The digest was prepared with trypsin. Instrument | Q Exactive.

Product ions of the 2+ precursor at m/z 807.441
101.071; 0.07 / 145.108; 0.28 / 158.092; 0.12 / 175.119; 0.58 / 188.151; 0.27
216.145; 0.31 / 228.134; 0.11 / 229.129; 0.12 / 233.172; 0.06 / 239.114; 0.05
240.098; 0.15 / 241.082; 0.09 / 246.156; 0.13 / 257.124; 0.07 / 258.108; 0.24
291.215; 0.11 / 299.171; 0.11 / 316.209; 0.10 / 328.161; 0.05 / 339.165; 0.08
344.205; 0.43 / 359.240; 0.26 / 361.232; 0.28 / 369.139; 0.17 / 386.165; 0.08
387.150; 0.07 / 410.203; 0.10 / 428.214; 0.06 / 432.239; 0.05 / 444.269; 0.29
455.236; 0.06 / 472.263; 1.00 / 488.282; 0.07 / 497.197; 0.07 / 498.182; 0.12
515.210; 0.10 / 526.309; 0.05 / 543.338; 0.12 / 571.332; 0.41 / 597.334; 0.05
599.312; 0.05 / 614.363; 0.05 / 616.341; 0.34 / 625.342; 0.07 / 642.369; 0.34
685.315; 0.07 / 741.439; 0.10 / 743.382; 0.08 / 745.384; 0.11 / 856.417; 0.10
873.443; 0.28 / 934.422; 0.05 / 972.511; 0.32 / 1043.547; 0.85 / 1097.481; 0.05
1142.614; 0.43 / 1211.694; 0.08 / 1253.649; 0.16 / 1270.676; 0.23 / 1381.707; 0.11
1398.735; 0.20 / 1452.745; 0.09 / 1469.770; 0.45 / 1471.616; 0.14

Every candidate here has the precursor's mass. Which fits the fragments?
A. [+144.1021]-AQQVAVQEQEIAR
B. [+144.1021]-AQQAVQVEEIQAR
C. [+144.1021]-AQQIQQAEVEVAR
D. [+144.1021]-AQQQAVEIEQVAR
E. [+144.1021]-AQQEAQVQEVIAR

Answer: A
Matching the b and y ions to the spectrum gives 18 for A, 12 for B, 8 for C, 8 for D and 9 for E.

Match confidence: near certain
Fragment ions: 472.263 b3, 1043.547 y9, 175.119 y1, 1142.614 y10, 344.205 b2, 571.332 b4, 642.369 b5, 616.341 y5, 972.511 y8, 216.145 b1, 444.269 a3, 145.108 cleaved tag, 873.443 y7, 188.151 a1, 359.240 y3, 258.108 internal-QE, 1270.676 y11, 1398.735 y12, 369.139 internal-EQE-H2O, 1253.649 y11-NH3, 240.098 internal-QE-H2O, 246.156 y2, 543.338 a4, 158.092 y1-NH3, 229.129 y2-NH3, 745.384 y6, 1381.707 y12-NH3, 228.134 internal-QV, 299.171 internal-QVA, 316.209 a2, 741.439 b6, 515.210 internal-QEQE, 856.417 y7-NH3, 386.165 internal-QEQ, 488.282 y4, 101.071 imm(Q), 625.342 b5-NH3, 257.124 internal-QQ, 387.150 internal-EQE, 428.214 internal-AVQE, 455.236 b3-NH3, 599.312 y5-NH3